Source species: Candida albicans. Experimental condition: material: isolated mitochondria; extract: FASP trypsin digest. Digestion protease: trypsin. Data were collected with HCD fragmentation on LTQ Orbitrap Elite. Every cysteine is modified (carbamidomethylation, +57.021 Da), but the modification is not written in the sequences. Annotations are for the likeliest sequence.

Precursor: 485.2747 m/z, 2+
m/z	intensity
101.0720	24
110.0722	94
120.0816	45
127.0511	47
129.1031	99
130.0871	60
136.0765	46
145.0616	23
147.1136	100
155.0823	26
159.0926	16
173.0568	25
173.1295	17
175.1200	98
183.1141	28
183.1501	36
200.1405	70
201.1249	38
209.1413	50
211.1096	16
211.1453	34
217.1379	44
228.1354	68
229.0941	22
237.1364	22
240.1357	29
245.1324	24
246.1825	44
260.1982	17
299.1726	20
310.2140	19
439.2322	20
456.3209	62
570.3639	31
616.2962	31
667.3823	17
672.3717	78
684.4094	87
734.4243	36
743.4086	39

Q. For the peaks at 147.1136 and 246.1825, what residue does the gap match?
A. The distance between the peaks is 99.0689, which fits the residue mass of valine (V), 99.0684.

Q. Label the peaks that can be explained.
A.
147.1136 → y1
246.1825 → y2
456.3209 → y4
570.3639 → y5
684.4094 → y6
173.0568 → b2
129.1031 → y1-H2O
130.0871 → y1-NH3
667.3823 → y6-NH3
145.0616 → a2
310.2140 → int. PIV
439.2322 → int. INNP

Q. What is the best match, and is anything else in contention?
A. GDINNPIVK (99%)

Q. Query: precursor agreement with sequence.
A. The deviation from the calculated m/z of 485.2718 is +5.9 ppm.

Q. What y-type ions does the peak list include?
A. y1, y2, y4, y5 and y6.

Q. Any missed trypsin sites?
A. Missed sites: 0.

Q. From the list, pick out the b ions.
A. b2.